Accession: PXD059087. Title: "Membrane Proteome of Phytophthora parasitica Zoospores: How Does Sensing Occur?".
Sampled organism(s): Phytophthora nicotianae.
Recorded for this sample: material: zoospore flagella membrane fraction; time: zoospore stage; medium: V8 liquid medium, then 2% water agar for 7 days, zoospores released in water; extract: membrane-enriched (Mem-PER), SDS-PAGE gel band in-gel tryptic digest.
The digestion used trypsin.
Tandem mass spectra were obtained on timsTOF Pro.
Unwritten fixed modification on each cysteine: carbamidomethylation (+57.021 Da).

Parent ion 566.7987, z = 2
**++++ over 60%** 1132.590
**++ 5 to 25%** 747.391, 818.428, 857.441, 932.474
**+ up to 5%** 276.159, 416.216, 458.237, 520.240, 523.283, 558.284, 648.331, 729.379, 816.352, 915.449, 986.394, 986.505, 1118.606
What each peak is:
276.159 y2
523.283 y9^2+
558.284 prec-17^2+
648.331 y5
729.379 y6-18
747.391 y6
818.428 y7
857.441 b8
915.449 y8-17
932.474 y8
1132.590 prec
Proposed peptides:
- SLNAVKEDEK (confidence 99%)
PTMs: none; Monoisotopic mass: 1131.5772 Da; Precursor mass error: +5.0 ppm; Intensity explained: 93%; Residues the ladder does not order: K6-D8, E9-K10